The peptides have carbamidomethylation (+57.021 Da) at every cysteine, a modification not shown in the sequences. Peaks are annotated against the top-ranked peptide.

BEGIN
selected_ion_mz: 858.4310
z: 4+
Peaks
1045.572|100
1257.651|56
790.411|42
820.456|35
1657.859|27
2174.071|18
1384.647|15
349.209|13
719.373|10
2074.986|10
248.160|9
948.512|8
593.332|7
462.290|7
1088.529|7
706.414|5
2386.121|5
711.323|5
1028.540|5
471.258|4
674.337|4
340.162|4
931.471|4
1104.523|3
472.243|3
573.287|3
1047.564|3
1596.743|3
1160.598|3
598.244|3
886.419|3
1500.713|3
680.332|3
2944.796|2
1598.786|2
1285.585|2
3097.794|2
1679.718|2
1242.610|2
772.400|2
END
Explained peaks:
  248.160 y2 +TK
  349.209 y3 +T
  462.290 y4 +I
  593.332 y5 +M
  706.414 y6 +L
  820.456 y7 +N
  948.512 y8 +Q
  1045.572 y9 +P
  1160.598 y10 +D
  1257.651 y11 +P
  471.258 b5
  719.373 b7 +TF
  790.411 b8 +A
  1104.523 b11 +PCG
  1500.713 b14 +PWI
  2074.986 b19
  2174.071 b20 +V
  2386.121 b22 +PD
  1028.540 y9-NH3
  772.400 b8-H2O
  340.162 int(PQN)
  472.243 int(KDEV)
  598.244 int(PCGPW)
  711.323 int(PCGPWI)
Peptide: GKGIDTFAPCGPWITTKDEVPDPQNLMITTK [99%]
Chemical formula: C152H240N38O48S2
Calculated monoisotopic mass: 3429.6949 Da
Mass error: +0.0 ppm
Explained intensity: 81%
Bonds covered: 16 of 30
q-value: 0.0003
Protein: Putative fumarylacetoacetate hydrolase (NVIE_008040, A0A060HI98)
Species: Nitrososphaera viennensis
Order taken from the database: G1-D5, T6-F7, P9-G11, P12-I14, T15-E19, T30-K31

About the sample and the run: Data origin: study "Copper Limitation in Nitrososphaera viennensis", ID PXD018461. Source organism: Nitrososphaera viennensis EN76. Recorded for this sample: strain: EN76; material: cells; treatment: copper limitation (TETA chelator); time: 13 days; extract: TRIzol protein extract. Peptides were produced with trypsin as the protease. The instrument used was Q Exactive Plus. Processing: isotope clusters collapsed and converted to charge 1; other peaks left as measured.